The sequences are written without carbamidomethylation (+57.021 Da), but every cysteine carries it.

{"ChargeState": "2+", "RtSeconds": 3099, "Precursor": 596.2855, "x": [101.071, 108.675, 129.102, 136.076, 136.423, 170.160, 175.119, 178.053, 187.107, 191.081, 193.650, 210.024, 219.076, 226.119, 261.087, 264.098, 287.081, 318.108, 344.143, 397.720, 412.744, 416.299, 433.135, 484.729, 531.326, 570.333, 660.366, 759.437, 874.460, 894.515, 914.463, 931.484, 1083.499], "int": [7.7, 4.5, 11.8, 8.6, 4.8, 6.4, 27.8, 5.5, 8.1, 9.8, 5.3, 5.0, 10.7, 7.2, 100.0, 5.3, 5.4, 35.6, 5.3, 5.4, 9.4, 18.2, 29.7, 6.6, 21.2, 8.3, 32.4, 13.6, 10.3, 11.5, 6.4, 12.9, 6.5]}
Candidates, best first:
  YN(-17.03)GDVEDIKR: 0.75
Labelled peaks: 136.076 Imm-Y, 175.119 y1, 261.087 b2, 318.108 b3, 344.143 internal-DVE, 416.299 y3, 433.135 b4, 531.326 y4, 660.366 y5, 759.437 y6, 874.460 y7, 914.463 y8-NH3, 931.484 y8

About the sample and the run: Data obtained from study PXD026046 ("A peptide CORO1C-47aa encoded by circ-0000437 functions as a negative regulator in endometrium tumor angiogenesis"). The sample was prepared from Homo sapiens. Sample conditions: strain: Ishikawa; material: cells; treatment: anti-HA immunoprecipitation. Enzyme used for proteolysis: trypsin. The instrument was LTQ Orbitrap Elite, and the fragmentation method was HCD.